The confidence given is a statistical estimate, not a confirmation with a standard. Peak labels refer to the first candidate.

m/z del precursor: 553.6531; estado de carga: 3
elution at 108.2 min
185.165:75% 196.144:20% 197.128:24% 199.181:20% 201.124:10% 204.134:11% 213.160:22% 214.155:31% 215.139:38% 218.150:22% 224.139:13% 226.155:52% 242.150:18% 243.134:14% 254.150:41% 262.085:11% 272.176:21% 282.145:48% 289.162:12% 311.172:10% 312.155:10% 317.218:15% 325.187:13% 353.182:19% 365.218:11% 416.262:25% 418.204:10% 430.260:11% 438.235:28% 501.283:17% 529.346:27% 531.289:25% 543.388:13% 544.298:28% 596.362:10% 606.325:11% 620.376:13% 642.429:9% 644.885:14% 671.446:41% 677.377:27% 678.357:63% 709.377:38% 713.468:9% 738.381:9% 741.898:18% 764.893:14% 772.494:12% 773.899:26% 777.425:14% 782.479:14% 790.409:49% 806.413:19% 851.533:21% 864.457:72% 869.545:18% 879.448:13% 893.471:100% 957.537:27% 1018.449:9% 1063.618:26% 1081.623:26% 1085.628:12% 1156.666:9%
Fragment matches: 218.150 (y2 +AK), 317.218 (y3 +V), 543.388 (y5 +LL), 671.446 (y7 +GA), 772.494 (y8 +T), 869.545 (y9 +P), 1063.618 (y11 +PD(-h2o)), 596.362 (y12++ +K), 644.885 (y13++ +P), 790.409 (b8), 201.124 (y2-NH3), 851.533 (y9-H2O), 282.145 (b3-H2O), 353.182 (b4-H2O), 606.325 (b13-H2O++), 242.150 (internal GIA)
Likeliest peptide: EGIAPKPD(-h2o)PTGALLVAK (prob. 80%)

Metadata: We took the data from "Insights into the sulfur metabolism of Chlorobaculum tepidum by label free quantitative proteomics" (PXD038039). The sample under study is from Chlorobaculum tepidum TLS. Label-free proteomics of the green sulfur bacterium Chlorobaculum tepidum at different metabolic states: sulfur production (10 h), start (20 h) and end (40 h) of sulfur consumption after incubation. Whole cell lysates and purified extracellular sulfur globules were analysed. Recorded for this sample: material: whole cell lysate; time: 40 hours post incubation. Proteins were digested with trypsin. Fragmentation used: HCD.